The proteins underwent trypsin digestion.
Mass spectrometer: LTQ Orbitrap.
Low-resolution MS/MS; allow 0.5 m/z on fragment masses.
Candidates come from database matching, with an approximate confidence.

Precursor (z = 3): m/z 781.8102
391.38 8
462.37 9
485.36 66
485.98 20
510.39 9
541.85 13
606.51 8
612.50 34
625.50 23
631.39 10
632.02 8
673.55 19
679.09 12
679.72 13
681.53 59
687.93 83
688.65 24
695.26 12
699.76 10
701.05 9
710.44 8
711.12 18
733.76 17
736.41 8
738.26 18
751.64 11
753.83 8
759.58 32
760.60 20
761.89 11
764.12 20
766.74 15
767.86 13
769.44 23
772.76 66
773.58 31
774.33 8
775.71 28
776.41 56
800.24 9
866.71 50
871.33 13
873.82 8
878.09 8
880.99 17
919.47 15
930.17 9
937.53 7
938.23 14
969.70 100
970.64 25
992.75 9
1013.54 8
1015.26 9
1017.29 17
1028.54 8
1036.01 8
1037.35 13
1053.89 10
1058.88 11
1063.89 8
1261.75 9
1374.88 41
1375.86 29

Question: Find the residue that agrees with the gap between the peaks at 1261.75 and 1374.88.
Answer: The spacing comes out at 113.13. That corresponds to leucine or isoleucine (L/I), residue mass 113.08.

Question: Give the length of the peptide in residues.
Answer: It has 22 residues.

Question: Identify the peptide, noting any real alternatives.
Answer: LVTVGLPNKPLELPIFPLVAGR
Probability: 99%

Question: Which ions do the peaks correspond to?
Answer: 612.50 [y6]; 759.58 [y7]; 969.70 [y9]; 485.36 [y9++]; 606.51 [y11++]; 775.71 [y14++]; 880.99 [y16++]; 937.53 [y17++]; 510.39 [b10++]; 1261.75 [b12]; 631.39 [b12++]; 1374.88 [b13]; 687.93 [b13++]; 736.41 [b14++]; 866.71 [b16++]; 679.09 [b13-H2O++]; 760.60 [y7 iso1]; 970.64 [y9 iso1]; 1375.86 [b13 iso1]